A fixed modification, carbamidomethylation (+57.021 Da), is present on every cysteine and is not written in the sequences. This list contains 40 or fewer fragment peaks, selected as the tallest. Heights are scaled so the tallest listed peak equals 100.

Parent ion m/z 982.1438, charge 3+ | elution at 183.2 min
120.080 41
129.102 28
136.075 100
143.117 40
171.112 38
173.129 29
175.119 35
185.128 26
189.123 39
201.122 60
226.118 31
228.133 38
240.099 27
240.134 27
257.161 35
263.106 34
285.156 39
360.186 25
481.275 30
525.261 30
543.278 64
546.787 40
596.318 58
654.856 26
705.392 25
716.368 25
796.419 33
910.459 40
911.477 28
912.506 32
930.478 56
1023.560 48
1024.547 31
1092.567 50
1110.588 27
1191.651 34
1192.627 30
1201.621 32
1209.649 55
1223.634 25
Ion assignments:
* 136.075 = imm. Y
* 171.112 = y2-H2O
* 173.129 = a2
* 189.123 = y2
* 201.122 = b2
* 228.133 = y3-H2O
* 240.134 = b3-H2O
* 285.156 = y4-H2O
* 360.186 = y5
* 525.261 = b6-H2O
* 543.278 = b6
* 796.419 = b9
* 910.459 = b10
* 1023.560 = b11
* 1092.567 = b12-H2O
* 1110.588 = b12
* 1191.651 = b13-H2O
* 1192.627 = b13-NH3
* 1209.649 = b13
Plausible peptides:
1. LSGEGVGPVNISVVTSSVSSGYGSGSGYGGGLG: 90%
Modified residues: none | Monoisotopic mass: 2943.4098 Da | Error: -0.1 ppm | Bond coverage: 9 of 32 | Protein match: Keratin, type II cytoskeletal 5 (KRT5, P13647) | Protein positions: 481-513 | Measured neutral mass: 2943.410 Da

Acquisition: This sample is of Homo sapiens origin. The data were collected using HCD fragmentation.